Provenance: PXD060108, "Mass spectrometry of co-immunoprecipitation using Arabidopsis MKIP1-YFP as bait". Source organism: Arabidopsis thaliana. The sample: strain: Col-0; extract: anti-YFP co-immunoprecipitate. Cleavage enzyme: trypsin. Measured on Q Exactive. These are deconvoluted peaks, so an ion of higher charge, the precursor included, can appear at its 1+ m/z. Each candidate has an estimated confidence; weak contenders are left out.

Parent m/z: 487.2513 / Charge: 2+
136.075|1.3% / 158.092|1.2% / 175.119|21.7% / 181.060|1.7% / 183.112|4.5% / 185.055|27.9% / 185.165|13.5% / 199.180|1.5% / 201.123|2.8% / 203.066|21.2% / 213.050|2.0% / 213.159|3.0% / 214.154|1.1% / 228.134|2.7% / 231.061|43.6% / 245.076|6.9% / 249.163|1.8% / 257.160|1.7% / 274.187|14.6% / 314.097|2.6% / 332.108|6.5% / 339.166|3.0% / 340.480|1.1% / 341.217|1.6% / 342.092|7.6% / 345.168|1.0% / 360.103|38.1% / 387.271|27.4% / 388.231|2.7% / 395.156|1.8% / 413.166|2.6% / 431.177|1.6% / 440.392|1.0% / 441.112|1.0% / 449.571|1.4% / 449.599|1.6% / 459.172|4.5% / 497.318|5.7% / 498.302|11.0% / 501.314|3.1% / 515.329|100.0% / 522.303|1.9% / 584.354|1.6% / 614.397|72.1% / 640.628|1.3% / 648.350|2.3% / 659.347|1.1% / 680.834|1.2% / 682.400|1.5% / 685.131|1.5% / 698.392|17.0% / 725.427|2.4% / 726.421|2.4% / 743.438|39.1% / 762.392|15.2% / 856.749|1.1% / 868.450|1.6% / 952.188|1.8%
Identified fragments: y1 (175.119), y2 (274.187), y3 (387.271), y4 (515.329), y5 (614.397), y6 (743.438), b2 (231.061), b3 (360.103), b4 (459.172), y1-NH3 (158.092), y2-NH3 (257.160), y4-H2O (497.318), y4-NH3 (498.302), y6-H2O (725.427), b2-H2O (213.050), b3-H2O (342.092), a2 (203.066), a3 (332.108), a4 (431.177), internal-IV-CO (185.165), internal-IV (213.159), internal-VQ (228.134), internal-DE (245.076), internal-VQI (341.217)
Interpretation: DDEVQIVR
Assignment confidence: very strong, 99%
Runners-up: none close
Mods: none
Theoretical neutral mass: 972.4876 Da
Precursor mass error: +0.4 ppm
Intensity explained: 79%
Organism: Arabidopsis thaliana
Measured neutral mass: 972.488 Da